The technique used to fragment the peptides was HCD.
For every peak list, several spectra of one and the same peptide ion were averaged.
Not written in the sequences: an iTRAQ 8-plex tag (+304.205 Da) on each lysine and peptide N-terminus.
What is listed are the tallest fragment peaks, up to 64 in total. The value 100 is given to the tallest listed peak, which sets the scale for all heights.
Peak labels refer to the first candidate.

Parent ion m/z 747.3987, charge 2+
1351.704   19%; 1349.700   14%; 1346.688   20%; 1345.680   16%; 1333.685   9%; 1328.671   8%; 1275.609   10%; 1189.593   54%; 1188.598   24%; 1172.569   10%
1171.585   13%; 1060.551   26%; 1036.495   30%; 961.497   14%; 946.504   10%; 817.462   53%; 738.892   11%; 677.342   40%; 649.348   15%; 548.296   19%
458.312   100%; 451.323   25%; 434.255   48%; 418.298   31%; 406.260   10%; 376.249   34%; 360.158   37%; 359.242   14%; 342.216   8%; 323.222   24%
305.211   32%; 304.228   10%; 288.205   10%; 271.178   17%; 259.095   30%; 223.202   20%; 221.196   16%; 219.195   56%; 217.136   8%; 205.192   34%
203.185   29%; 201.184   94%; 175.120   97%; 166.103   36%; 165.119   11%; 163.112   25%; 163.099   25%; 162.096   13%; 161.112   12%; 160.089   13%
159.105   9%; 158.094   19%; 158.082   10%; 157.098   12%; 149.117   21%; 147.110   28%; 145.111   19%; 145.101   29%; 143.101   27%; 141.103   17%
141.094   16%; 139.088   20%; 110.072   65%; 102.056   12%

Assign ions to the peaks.
175.120	y1 +R
288.205	y2 +L
359.242	y3 +A
458.312	y4 +V
817.462	y7 +PFD
946.504	y8 +E
1060.551	y9 +N
434.255	b1 +E
548.296	b2 +N
677.342	b3 +E
1036.495	b6 +PFD
158.094	y1-NH3
271.178	y2-NH3
342.216	y3-NH3
1188.598	b8-H2O
406.260	a1
649.348	a3
738.892	prec-NH3^2+
360.158	int. PFD
102.056	imm E
305.211	tag ion

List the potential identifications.
ENEPFDVALR
Probability correct: 0.99